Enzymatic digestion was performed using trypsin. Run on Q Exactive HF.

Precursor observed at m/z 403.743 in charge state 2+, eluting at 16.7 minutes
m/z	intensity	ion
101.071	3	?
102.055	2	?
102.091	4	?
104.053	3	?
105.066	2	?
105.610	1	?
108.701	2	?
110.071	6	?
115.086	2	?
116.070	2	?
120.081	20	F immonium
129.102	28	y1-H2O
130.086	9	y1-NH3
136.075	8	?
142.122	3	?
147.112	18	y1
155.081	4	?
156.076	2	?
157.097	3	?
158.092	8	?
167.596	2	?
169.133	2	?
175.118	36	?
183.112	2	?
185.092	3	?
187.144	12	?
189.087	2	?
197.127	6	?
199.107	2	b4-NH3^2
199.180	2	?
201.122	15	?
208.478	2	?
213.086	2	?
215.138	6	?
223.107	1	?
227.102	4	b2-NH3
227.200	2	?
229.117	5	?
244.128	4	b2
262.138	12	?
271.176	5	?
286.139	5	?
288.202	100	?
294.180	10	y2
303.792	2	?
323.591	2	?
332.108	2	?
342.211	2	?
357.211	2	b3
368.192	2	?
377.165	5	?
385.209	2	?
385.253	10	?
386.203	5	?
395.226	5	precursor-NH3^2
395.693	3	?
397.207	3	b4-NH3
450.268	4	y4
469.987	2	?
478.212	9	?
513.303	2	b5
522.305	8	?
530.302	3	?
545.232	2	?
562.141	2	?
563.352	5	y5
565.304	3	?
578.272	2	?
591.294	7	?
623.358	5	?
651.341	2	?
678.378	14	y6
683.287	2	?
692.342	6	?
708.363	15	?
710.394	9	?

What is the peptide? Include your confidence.
KDIGVFK, probability 98%